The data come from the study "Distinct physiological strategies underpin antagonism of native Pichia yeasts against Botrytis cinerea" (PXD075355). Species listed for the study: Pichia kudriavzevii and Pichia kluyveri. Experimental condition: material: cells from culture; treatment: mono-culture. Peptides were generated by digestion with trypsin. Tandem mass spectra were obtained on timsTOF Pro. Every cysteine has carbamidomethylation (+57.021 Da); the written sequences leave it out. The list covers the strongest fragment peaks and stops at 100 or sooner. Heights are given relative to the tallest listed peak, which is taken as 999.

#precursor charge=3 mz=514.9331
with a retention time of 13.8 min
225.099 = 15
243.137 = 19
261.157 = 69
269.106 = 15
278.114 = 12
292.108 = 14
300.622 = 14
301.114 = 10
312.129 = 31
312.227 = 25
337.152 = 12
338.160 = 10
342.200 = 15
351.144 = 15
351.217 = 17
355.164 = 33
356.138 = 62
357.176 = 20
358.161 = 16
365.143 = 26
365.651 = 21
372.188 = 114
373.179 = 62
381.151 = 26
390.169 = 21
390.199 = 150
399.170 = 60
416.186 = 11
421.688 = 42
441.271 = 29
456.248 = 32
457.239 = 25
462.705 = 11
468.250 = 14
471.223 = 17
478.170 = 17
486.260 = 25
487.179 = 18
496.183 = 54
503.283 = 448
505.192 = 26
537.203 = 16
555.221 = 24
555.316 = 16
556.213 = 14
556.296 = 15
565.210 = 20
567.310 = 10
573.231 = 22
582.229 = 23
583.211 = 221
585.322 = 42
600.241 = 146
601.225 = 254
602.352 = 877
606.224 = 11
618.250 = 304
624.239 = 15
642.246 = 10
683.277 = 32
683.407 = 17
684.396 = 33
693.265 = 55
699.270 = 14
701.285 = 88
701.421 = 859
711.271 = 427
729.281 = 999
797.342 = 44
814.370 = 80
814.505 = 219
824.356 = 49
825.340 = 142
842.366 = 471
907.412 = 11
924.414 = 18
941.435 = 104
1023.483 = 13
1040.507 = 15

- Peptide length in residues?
  Its length is 14 residues.

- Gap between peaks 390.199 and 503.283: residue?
  gap=113.084; residue=leucine or isoleucine (L/I); residue mass=113.084

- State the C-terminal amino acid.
  That is lysine (K).

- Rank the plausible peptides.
  SHSSDSQIVVIENK
P(correct): 98%

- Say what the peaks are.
  - y2, 261.157
- y3, 390.199
- y4, 503.283
- y5, 602.352
- y6, 701.421
- y6²⁺, 351.217
- y7, 814.505
- b2, 225.099
- b3, 312.129
- b6, 601.225
- b6²⁺, 301.114
- b7, 729.281
- b7²⁺, 365.143
- b8, 842.366
- b8²⁺, 421.688
- b9, 941.435
- b9²⁺, 471.223
- b10, 1040.507
- y3-H2O, 372.188
- y4-NH3, 486.260
- y4-H2O²⁺, 243.137
- y5-NH3, 585.322
- y6-H2O, 683.407
- y6-NH3, 684.396
- b4-H2O, 381.151
- b5-H2O, 496.183
- b6-H2O, 583.211
- b6-H2O²⁺, 292.108
- b7-H2O, 711.271
- b7-H2O²⁺, 356.138
- b8-H2O, 824.356
- b8-NH3, 825.340
- b9-NH3, 924.414
- b9-NH3²⁺, 462.705
- b10-NH3, 1023.483
- a6, 573.231
- a7, 701.285
- a8, 814.370
- internal IVV, 312.227
- internal VIE, 342.200
- internal IEN, 357.176
- internal VVIE, 441.271
- internal VIEN, 456.248

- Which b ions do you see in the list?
  b2, b3, b6, b7, b8, b9 and b10.

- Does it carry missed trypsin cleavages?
  No.

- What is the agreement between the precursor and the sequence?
  +5.8 ppm, based on a calculated m/z of 514.9301.

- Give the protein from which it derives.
  Peptidase A1 domain-containing protein (CAS74_003017, A0A099NWK3, Pichia kudriavzevii), residues 780 to 793 (other genes whose proteins hold it: 2).